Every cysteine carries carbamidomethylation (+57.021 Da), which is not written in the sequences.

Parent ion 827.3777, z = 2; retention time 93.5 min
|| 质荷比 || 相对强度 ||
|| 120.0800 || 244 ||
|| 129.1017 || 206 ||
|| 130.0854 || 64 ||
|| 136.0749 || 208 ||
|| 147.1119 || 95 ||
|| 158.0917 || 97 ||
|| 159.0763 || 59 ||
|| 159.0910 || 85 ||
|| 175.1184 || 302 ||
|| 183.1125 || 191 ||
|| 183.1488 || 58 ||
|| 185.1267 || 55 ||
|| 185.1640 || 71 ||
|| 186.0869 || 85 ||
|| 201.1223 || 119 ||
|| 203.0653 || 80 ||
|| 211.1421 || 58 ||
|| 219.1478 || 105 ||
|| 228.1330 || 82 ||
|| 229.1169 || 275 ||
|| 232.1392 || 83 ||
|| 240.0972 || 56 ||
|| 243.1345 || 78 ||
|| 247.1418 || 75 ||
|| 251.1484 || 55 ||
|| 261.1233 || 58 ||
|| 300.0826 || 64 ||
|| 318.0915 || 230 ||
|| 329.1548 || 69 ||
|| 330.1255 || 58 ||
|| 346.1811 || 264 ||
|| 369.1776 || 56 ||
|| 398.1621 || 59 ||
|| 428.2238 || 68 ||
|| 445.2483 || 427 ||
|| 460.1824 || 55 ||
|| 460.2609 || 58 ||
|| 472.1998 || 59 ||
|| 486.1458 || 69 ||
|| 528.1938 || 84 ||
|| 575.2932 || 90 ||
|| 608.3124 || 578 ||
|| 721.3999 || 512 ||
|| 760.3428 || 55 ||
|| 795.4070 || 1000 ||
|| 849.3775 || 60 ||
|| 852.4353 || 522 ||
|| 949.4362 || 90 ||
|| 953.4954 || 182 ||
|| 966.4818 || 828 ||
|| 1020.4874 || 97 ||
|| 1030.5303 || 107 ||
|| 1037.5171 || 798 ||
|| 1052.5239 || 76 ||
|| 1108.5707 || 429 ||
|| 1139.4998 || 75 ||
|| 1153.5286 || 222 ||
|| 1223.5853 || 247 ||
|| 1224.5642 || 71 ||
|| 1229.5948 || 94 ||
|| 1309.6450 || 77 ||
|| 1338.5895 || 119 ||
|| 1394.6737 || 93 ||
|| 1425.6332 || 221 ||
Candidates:
1. LDSDDAANMLYVNGR: 99%
Molecular formula: C68H108N20O26S
Precursor mass error: -3.4 ppm
Explained intensity: 57%
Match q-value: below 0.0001
Taxon: Mytilus edulis
Observed mass: 1652.741 Da
Order taken from the database: L1-D2, D5-A6
Peak labels: 175.1184 [y1] | 232.1392 [y2] | 346.1811 [y3] | 445.2483 [y4] | 608.3124 [y5] | 721.3999 [y6] | 852.4353 [y7] | 966.4818 [y8] | 1037.5171 [y9] | 1223.5853 [y11] | 1338.5895 [y12] | 1425.6332 [y13] | 229.1169 [b2] | 158.0917 [y1-NH3] | 329.1548 [y3-NH3] | 428.2238 [y4-NH3] | 1020.4874 [y9-NH3] | 528.1938 [b5-H2O] | 201.1223 [a2] | 186.0869 [AN internal] | 203.0653 [DS internal] | 300.0826 [DSD-H2O internal] | 318.0915 [DSD internal] | 136.0749 [Y immonium]

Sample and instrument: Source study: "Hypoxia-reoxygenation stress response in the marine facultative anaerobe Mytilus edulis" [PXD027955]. Sample source (organism): Mytilus edulis. Experimental condition: material: digestive gland mitochondria; extract: phosphoprotein enrichment; treatment: hypoxia-reoxygenation (10 min anoxia, 15 min reoxygenation). Digestion of the proteins employed trypsin. What were the spectra measured on? Q Exactive.